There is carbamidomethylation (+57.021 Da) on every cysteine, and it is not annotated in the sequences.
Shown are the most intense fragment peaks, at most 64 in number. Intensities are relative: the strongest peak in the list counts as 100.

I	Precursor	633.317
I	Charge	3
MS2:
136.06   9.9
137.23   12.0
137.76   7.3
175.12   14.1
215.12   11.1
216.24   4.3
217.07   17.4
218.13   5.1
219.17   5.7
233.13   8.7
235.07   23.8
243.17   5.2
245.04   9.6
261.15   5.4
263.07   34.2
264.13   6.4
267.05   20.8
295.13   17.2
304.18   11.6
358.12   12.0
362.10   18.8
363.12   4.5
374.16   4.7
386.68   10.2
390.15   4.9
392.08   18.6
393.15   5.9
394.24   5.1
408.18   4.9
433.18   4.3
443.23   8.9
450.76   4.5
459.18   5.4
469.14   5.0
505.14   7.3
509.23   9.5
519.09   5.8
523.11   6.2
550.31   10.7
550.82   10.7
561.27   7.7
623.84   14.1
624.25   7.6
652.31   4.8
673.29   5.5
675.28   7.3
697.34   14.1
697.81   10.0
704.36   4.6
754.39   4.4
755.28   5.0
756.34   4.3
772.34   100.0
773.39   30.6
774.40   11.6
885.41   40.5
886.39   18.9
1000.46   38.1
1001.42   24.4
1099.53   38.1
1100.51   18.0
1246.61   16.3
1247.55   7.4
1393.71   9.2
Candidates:
1. FDEIFFVDLPNKEER, probability 99%
Modified residues: none
Matched intensity: 69%
Species: Trichodesmium erythraeum
Residues the ladder does not order: F1-D2
Assigned peaks:
175.12 y1
304.18 y2
433.18 y3
217.07 y3^2
561.27 y4
675.28 y5
772.34 y6
386.68 y6^2
885.41 y7
443.23 y7^2
1000.46 y8
1099.53 y9
550.31 y9^2
1246.61 y10
623.84 y10^2
1393.71 y11
697.34 y11^2
263.07 b2
392.08 b3
505.14 b4
652.31 b5
755.28 y6-NH3
245.04 b2-H2O
374.16 b3-H2O
235.07 a2
393.15 b3 iso1
773.39 y6 iso1
886.39 y7 iso1
1001.42 y8 iso1
1100.51 y9 iso1
1247.55 y10 iso1

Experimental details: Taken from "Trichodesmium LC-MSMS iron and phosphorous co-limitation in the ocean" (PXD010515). The sample was obtained from Trichodesmium erythraeum IMS101. Sample details: strain: IMS101. enzyme=trypsin. Measured on Orbitrap Fusion. Fragment masses are of low resolution, good to about 0.5 m/z.